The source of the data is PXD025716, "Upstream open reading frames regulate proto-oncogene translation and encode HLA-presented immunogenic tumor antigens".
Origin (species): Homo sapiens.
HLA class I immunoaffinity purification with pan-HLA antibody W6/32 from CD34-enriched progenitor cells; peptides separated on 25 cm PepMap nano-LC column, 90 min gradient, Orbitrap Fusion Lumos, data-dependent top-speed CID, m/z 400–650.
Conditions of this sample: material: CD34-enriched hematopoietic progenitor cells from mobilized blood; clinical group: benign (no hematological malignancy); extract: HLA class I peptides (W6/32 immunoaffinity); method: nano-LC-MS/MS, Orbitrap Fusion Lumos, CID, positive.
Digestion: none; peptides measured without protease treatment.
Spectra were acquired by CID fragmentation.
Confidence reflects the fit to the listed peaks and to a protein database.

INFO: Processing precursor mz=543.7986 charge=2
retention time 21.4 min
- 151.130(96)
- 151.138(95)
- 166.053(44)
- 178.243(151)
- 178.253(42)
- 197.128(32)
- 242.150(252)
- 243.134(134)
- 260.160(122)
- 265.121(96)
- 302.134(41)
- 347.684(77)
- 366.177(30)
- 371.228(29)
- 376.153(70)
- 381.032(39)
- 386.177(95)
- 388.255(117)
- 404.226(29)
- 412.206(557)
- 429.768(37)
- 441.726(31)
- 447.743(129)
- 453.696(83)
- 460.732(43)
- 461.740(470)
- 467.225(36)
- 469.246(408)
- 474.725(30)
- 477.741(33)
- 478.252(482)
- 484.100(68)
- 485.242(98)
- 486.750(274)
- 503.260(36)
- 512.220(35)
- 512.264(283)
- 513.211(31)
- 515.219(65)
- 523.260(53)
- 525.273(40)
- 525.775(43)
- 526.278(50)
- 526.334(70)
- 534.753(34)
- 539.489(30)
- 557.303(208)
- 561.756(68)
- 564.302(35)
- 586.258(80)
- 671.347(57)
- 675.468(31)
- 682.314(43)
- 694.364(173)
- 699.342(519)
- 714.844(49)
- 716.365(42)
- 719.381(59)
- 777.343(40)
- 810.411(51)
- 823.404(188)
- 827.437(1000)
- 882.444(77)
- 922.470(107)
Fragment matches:
  260.16 y2 +QL
  388.26 y3 +K
  386.18 b3 +NRD
  515.22 b4 +E
  586.26 b5 +A
  699.34 b6 +I
  827.44 b7 +K
  478.25 b8++ +Q
  242.15 y2-H2O
  243.13 y2-NH3
  371.23 y3-NH3
  682.31 b6-NH3
  810.41 b7-NH3
  469.25 b8-H2O++
  671.35 a6
Potential peptides:
#1 NRDEAIKQL: very high
Chemical formula: C45H79N15O16; Share of listed intensity explained: 43%; Cleavages seen: 6 of 8; Protein: Myosin-9 (MYH9, P35579); Location: 1632-1640; Taxon: Homo sapiens; Precursor neutral mass: 1085.583 Da
Probably mixed in: DRTAIHEVM(ox), charge 2, m/z 544.26; its peaks: y1 166.05, y2 265.12, b5 557.30, b6 694.36, b7 823.40, b8 922.47